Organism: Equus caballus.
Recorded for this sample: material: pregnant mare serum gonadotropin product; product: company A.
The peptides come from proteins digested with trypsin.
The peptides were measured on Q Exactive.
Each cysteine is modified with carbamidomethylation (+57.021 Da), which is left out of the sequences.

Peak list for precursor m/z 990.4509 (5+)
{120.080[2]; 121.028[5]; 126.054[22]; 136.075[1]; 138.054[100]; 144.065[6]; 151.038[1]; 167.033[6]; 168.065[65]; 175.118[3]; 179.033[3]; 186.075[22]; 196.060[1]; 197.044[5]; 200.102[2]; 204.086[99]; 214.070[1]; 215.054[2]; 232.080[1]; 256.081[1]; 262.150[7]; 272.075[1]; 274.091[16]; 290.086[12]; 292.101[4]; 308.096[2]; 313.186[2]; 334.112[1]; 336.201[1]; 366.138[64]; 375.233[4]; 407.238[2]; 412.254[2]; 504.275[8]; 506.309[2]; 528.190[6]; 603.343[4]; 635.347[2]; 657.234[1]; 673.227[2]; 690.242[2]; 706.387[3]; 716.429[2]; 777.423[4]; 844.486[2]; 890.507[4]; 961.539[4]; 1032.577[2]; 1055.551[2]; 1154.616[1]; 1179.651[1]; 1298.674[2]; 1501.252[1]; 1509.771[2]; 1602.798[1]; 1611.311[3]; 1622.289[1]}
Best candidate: VVHAVEAALAAFNAQNNGSYFQLVEISR with an N-glycan of about 1930 Da, composition not settled
Match confidence: highly likely
Alternative assignments: n/a
Ion assignments: Imm-F 120.08 | Imm-Y 136.08 | HexNAc fragment oxonium 138.05 | HexNAc fragment oxonium 144.07 | HexNAc-2H2O oxonium 168.07 | y1 175.12 | HexNAc-H2O oxonium 186.08 | int(AQ) 200.10 | HexNAc oxonium 204.09 | y2 262.15 | NeuGc-H2O oxonium 290.09 | NeuGc oxonium 308.10 | b3 336.20 | HexHexNAc oxonium 366.14 | y3 375.23 | b4 407.24 | y4 504.28 | b5 506.31 | Hex2HexNAc oxonium 528.19 | y5 603.34 | b6 635.35 | b7 706.39 | y6 716.43 | b8 777.42 | y7 844.49 | b9 890.51 | b10 961.54 | b11 1032.58 | y9 1154.62 | b12 1179.65 | y11 1298.67 | Y0^2 1509.77 | Y1^2 1611.31